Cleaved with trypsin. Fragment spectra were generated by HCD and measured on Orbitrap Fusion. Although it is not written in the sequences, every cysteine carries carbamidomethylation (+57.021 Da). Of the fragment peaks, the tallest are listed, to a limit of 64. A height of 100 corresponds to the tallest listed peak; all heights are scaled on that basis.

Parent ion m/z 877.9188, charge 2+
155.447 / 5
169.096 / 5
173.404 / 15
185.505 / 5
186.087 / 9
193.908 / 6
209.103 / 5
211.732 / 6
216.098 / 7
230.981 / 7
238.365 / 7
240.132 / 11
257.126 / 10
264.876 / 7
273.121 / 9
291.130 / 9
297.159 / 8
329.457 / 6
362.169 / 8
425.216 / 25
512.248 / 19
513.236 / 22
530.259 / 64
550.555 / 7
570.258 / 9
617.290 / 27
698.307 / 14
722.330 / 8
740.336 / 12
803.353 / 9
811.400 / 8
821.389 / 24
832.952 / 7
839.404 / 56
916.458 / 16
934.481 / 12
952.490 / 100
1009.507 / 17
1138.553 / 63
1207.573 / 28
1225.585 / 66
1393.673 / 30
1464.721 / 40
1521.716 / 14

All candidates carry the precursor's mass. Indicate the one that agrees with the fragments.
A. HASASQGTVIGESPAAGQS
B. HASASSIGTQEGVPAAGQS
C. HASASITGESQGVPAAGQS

The answer is A, HASASQGTVIGESPAAGQS. The b and y ions that match come to 15 for A, 8 for B and 8 for C.

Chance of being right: 0.99
Assigned peaks:
169.10 PA internal
186.09 QG internal
209.10 b2+
216.10 y2-H2O+
257.13 AGQ internal
273.12 y3-H2O+
291.13 y3+
297.16 PAAG internal
362.17 y4+
425.22 PAAGQ internal
512.25 y6-H2O+
513.24 y6-NH3+
530.26 y6+
617.29 y7+
722.33 b8-H2O+
740.34 b8+
803.35 y9+
821.39 b9-H2O+
839.40 b9+
934.48 b10-H2O+
952.49 b10+
1009.51 b11+
1138.55 b12+
1207.57 b13-H2O+
1225.59 b13+
1393.67 b15+
1464.72 b16+
1521.72 b17+